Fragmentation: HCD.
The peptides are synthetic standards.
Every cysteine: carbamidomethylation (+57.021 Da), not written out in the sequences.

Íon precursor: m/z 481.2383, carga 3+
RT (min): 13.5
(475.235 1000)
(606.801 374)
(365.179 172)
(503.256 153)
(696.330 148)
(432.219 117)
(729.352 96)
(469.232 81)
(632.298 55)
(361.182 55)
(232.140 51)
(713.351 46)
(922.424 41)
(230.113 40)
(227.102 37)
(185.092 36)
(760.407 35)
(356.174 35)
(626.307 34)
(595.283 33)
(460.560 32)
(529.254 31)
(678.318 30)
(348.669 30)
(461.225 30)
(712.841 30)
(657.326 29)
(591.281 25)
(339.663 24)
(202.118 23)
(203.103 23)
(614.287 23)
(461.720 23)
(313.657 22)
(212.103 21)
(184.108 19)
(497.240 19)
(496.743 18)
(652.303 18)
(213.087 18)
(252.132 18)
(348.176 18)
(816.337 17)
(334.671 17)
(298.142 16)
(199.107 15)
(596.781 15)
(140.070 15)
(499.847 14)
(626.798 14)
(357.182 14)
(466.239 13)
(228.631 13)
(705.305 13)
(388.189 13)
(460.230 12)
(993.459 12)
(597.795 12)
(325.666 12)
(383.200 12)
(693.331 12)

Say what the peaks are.
232.140 is y2 | 361.182 is y3 | 432.219 is y4 | 503.256 is y5 | 252.132 is y5^2 | 632.298 is y6 | 729.352 is y7 | 365.179 is y7^2 | 606.801 is y11^2 | 657.326 is y12^2 | 230.113 is b2 | 713.351 is b6 | 357.182 is b6^2 | 614.287 is y6-18 | 356.174 is y7-18^2 | 597.795 is y11-18^2 | 212.103 is b2-18 | 213.087 is b2-17 | 466.239 is b4-17 | 595.283 is b5-17 | 298.142 is b5-17^2 | 696.330 is b6-17 | 348.176 is b6-18^2 | 348.669 is b6-17^2 | 922.424 is b8-17 | 461.225 is b8-18^2 | 461.720 is b8-17^2 | 993.459 is b9-17 | 496.743 is b9-18^2 | 596.781 is b11-18^2 | 202.118 is a2 | 475.235 is precursor-18^3 | 199.107 is internal TP | 227.102 is internal PE

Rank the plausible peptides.
QTPRETPEAAEGR
Assignment confidence: near certain

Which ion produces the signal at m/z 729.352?
The ion observed at m/z 729.352 is y7. It represents the last 7 residues (PEAAEGR), charge 1+.

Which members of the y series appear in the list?
y2, y3, y4, y5, y6, y7, y11 and y12.